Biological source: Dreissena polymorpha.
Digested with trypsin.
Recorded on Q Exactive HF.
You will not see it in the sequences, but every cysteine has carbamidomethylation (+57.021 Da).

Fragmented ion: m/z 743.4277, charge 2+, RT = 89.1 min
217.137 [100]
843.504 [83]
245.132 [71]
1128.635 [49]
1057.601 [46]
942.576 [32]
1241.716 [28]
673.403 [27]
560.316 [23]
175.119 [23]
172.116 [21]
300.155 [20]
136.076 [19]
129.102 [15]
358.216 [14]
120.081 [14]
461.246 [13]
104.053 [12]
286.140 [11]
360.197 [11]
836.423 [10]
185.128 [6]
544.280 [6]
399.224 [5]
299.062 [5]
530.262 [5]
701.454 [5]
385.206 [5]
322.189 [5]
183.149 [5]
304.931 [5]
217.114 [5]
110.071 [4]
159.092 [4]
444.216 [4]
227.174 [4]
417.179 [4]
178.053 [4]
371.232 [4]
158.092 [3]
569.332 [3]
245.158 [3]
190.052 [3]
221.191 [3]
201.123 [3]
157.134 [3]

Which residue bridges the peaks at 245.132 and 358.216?
Observed difference: 113.084. Matching residue: leucine or isoleucine (L/I). Residue mass: 113.084.

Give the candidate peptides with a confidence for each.
MIIADVVAIVTGGAR (high)

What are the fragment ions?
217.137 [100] [a2]
843.504 [83] [y9]
245.132 [71] [b2]
1128.635 [49] [y12]
1057.601 [46] [y11]
942.576 [32] [y10]
1241.716 [28] [y13]
673.403 [27] [y7]
560.316 [23] [y6]
175.119 [23] [y1]
172.116 [21] [?]
300.155 [20] [internal IAD]
136.076 [19] [?]
129.102 [15] [?]
358.216 [14] [b3]
120.081 [14] [?]
461.246 [13] [y5]
104.053 [12] [M immonium]
286.140 [11] [internal ADV]
360.197 [11] [y4]
836.423 [10] [?]
185.128 [6] [internal IA]
544.280 [6] [b5]
399.224 [5] [internal IADV]
299.062 [5] [?]
530.262 [5] [?]
701.454 [5] [?]
385.206 [5] [internal ADVV]
322.189 [5] [?]
183.149 [5] [?]
304.931 [5] [?]
217.114 [5] [?]
110.071 [4] [?]
159.092 [4] [?]
444.216 [4] [y5-NH3]
227.174 [4] [internal II]
417.179 [4] [?]
178.053 [4] [?]
371.232 [4] [internal IVTG]
158.092 [3] [y1-NH3]
569.332 [3] [?]
245.158 [3] [?]
190.052 [3] [?]
221.191 [3] [?]
201.123 [3] [internal VT]
157.134 [3] [internal IA-CO]

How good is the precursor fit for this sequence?
By calculation the m/z is 743.4265, which means an error of +1.6 ppm.

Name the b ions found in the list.
b2, b3 and b5.

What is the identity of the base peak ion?
The peak at m/z 217.137 belongs to a2, i.e. the first 2 residues (MI), charge 1+, minus CO.